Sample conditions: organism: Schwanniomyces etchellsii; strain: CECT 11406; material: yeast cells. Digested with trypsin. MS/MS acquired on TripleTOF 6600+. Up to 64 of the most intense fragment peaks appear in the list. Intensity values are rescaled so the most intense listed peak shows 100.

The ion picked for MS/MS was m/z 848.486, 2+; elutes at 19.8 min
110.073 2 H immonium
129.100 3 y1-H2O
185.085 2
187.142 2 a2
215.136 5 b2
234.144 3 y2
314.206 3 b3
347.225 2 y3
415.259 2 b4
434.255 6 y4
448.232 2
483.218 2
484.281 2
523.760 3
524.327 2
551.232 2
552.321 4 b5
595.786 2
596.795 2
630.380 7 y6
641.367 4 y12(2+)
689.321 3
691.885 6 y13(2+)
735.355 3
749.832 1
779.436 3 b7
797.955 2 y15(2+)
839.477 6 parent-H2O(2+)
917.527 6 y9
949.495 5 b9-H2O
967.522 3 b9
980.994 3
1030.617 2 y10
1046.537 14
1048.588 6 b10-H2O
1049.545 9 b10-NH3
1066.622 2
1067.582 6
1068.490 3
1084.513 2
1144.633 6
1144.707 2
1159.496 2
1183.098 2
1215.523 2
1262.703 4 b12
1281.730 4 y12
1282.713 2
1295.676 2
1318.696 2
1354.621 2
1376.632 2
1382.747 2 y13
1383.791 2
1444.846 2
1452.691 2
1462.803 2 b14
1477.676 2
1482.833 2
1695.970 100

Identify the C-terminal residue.
K, that is, lysine.

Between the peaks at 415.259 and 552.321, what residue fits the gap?
gap=137.062; residue=histidine (H); residue mass=137.059

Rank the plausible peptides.
TLVTHNLTSVPVSLSK (0.99)

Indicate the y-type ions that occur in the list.
y2, y3, y4, y6, y9, y10, y12, y13 and y15.

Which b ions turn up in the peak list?
b2, b3, b4, b5, b7, b9, b12 and b14.

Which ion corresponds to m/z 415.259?
The ion b4 gives the peak at m/z 415.259; it corresponds to the first 4 residues (TLVT), charge 1+.

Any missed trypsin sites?
There are none.